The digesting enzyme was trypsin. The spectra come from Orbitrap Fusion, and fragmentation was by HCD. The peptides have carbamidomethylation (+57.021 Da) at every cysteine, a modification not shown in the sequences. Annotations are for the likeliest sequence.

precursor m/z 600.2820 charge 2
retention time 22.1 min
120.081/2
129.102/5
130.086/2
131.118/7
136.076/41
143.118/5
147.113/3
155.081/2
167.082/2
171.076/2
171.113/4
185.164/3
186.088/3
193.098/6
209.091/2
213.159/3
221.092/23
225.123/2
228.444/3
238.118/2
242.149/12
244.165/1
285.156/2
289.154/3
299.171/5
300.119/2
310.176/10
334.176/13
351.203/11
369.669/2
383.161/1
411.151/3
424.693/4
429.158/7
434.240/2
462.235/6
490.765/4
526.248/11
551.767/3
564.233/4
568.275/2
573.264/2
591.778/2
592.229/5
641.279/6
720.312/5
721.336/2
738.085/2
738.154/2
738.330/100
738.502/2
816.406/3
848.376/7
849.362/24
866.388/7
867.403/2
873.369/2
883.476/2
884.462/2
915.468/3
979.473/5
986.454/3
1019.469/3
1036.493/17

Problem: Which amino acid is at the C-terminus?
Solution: Lysine, K.

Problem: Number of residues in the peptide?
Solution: 10 amino acid residues.

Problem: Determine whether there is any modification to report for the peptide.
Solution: No reportable modification.

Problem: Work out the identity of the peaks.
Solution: y6 = 738.330 | Imm-Y = 136.076 | y7-NH3 = 849.362 | b2 = 221.092 | y9 = 1036.493 | b3 = 334.176 | int LQ = 242.149 | y4 = 526.248 | y2 = 310.176 | y7 = 866.388 | y7-H2O = 848.376 | b4 = 462.235 | a2 = 193.098 | y5 = 641.279 | y8 = 979.473 | int PDSEY = 592.229 | int GL-CO = 143.118 | int GLQ = 299.171 | y1-H2O = 129.102 | y7-H2O 2+ = 424.693 | int GL = 171.113 | y9-NH3 = 1019.469 | y1 = 147.113 | a4 = 434.240 | b8-NH3 = 873.369 | int PDS = 300.119 | y6 2+ = 369.669 | y1-NH3 = 130.086

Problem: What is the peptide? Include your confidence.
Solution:
1) YGLQPDSEYK | very high

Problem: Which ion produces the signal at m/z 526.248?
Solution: m/z 526.248 is y4: the last 4 residues (SEYK), charge 1+.

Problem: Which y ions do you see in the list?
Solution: y1, y2, y4, y5, y6, y7, y8 and y9.